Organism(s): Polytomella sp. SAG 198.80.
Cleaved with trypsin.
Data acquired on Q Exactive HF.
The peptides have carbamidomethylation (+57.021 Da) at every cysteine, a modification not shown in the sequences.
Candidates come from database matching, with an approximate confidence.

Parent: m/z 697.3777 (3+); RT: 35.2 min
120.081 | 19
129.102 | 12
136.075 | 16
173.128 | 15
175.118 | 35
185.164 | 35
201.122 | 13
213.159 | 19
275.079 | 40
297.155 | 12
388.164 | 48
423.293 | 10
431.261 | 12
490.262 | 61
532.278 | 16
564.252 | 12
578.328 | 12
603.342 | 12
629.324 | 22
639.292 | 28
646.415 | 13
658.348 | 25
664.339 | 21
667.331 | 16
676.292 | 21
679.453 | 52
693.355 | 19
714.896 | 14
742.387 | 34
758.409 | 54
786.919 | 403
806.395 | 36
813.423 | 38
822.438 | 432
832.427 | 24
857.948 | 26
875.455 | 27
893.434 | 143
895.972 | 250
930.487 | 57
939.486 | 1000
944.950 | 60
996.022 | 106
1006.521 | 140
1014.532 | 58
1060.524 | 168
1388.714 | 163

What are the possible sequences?
VLSFAGSLVRPGVTTDSIDR (confidence 99%)

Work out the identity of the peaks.
120.08  immonium F
173.13  internal-LS-CO
175.12  y1
185.16  a2
201.12  internal-LS
213.16  b2
490.26  y4
658.35  y12(2+)
714.90  y13(2+)
758.41  y14(2+)
786.92  y15(2+)
822.44  y16(2+)
895.97  y17(2+)
930.49  y18-H2O(2+)
939.49  y18(2+)
996.02  y19(2+)
1060.52  y10

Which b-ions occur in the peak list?
b2.

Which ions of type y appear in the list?
y1, y4, y10, y12, y13, y14, y15, y16, y17, y18 and y19.

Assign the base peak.
m/z 939.486 is labelled y18(2+), which refers to the last 18 residues (SFAGSLVRPGVTTDSIDR), charge 2+.

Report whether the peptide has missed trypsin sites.
No missed sites.